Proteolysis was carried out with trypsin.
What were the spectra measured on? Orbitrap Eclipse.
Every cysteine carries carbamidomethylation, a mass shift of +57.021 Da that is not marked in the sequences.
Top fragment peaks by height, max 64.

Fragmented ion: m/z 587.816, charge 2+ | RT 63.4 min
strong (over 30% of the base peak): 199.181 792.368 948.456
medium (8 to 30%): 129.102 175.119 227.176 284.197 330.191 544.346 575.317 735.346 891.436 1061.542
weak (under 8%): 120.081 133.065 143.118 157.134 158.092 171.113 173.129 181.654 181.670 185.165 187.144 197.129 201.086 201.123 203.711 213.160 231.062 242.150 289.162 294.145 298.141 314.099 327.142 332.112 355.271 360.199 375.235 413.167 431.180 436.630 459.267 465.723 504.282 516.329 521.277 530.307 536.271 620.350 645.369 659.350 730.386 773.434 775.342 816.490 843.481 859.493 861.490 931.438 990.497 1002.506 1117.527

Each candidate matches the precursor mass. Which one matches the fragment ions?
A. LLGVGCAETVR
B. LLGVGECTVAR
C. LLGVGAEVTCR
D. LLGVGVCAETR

Best fit: A

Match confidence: 99%
Fragment matches:
LG-CO internal: 143.12
y1-NH3: 158.09
LG internal: 171.11
TV-CO internal: 173.13
y1: 175.12
a2: 199.18
AE internal: 201.09
TV internal: 201.12
b2: 227.18
b3: 284.20
y3: 375.24
y9-H2O(2+): 465.72
y4: 504.28
y5: 575.32
y6: 735.35
y7-NH3: 775.34
y7: 792.37
y8: 891.44
y9-NH3: 931.44
y9: 948.46
y10: 1061.54
Likely co-fragmented peptide: DDTVIVDGGGTAEAVANR [z=3] - b2 231.06, y2 289.16, b3 332.11, y3 360.20, b4 431.18, y4 459.27, y5 530.31, y6 659.35, y7 730.39, y12 1117.53